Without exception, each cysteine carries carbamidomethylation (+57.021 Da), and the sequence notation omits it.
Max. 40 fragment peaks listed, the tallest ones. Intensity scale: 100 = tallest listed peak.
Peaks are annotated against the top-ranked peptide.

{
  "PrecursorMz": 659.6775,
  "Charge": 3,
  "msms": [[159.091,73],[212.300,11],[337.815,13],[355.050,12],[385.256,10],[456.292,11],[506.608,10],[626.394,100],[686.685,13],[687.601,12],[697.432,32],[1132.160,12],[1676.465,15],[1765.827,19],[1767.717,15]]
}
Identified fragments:
y3 +PIR	385.256
y4 +A	456.292
y6 +GI	626.394
y7 +A	697.432
W immonium	159.091
Best hit: NLIVHESDGEWAGIAPIR (prob. 60%)
Precursor neutral mass: 1976.011 Da

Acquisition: Species sampled: Caenorhabditis elegans. RNA pulldown study to find proteins that read 5-methylcytosine (m5C) and its oxidised derivatives (hm5C, hm5Cm, f5C) in C. elegans. Biotinylated RNA baits carrying modified cytosines in single-strand, double-strand and loop contexts were incubated with whole-worm lysates from gravid adults, with beads-only and unmodified-C baits as controls, in biological triplicate. Experimental condition: material: whole worm lysate, RNA bait pulldown; time: gravid adult; medium: NGM plates with E. coli HB101. The sample was digested using trypsin. Instrument: Q Exactive. Where isotope peaks gave a fragment's charge, it was converted to its singly charged m/z.